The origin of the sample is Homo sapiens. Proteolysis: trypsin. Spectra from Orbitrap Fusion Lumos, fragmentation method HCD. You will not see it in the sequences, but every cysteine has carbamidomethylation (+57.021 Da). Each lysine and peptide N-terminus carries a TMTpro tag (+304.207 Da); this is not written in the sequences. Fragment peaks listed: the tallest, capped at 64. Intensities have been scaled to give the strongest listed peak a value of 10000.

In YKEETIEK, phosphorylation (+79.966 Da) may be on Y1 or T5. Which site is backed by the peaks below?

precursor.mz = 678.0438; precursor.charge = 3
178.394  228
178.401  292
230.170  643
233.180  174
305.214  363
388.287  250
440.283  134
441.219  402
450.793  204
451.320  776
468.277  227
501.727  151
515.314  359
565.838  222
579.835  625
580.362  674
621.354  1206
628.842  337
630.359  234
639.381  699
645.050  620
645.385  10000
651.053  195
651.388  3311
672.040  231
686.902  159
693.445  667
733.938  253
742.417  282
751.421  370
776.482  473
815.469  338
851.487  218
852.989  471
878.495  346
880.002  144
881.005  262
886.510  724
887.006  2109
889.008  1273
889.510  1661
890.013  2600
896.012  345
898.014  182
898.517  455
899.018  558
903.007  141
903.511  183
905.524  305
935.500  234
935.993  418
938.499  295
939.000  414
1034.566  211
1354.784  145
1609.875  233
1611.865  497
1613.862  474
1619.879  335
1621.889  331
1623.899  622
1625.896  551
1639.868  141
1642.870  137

Judged by b1 at 468.277, b3++ at 515.314 and b4++ at 579.835, the fit is to T5 and not to Y1. The modification is assigned to T5: YKEET[Phospho]IEK.

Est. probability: 99%
Labelled peaks: 645.385 p-H3PO4+++ | 621.354 b5-H3PO4++ | 451.320 y1 | 580.362 y2 | 693.445 y3 | 579.835 b4++ | 776.482 y4-H3PO4 | 305.214 tag ion | 515.314 b3++ | 905.524 y5-H3PO4 | 742.417 b7-H3PO4++ | 733.938 y7-H3PO4++ | 672.040 p-H2O+++ | 468.277 b1 | 1034.566 y6-H3PO4 | 450.793 b2++ | 1354.784 b6-H3PO4 | 440.283 a1